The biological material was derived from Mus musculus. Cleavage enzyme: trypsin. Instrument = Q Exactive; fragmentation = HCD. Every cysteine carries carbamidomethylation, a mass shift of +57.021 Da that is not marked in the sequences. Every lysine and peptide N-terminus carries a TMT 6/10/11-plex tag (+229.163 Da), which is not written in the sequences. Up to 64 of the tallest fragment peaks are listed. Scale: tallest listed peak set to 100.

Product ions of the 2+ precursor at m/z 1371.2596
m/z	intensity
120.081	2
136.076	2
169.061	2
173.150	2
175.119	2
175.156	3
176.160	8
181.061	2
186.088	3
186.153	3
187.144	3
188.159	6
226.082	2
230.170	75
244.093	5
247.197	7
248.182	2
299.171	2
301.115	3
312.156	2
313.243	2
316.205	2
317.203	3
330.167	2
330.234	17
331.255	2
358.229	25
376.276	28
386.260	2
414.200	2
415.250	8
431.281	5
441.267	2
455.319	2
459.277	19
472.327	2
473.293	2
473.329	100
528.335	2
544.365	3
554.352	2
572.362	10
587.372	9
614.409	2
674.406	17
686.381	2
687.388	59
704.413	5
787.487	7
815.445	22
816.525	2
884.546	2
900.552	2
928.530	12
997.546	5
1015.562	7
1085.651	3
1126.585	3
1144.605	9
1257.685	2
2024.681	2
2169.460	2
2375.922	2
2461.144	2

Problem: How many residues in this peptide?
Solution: It contains 21 residues.

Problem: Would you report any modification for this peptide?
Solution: No reportable modification.

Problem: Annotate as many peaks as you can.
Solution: 376.28 is y1 +K, 473.33 is y2 +P, 587.37 is y3 +N, 674.41 is y4 +S, 787.49 is y5 +L, 1085.65 is y8 +GQL, 358.23 is b1 +Q, 459.28 is b2 +T, 572.36 is b3 +L, 687.39 is b4 +D, 815.45 is b5 +Q, 928.53 is b6 +L, 1015.56 is b7 +S, 1144.61 is b8 +E, 1257.69 is b9 +I, 455.32 is y2-H2O, 441.27 is b2-H2O, 554.35 is b3-H2O, 997.55 is b7-H2O, 1126.59 is b8-H2O, 330.23 is a1, 431.28 is a2, 544.37 is a3, 186.09 is GQ internal, 244.09 is DQ internal, 299.17 is IGQ internal, 301.12 is GQD internal, 312.16 is TLD-H2O internal, 330.17 is TLD internal, 414.20 is IGQD internal, 230.17 is intact tag

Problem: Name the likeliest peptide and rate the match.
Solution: QTLDQLSEIGQDVGQLLSNPK
Confidence in the match: confident

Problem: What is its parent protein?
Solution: Utrophin (Utrn, E9Q6R7), residues 585 to 605.

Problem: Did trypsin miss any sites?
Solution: Zero missed sites.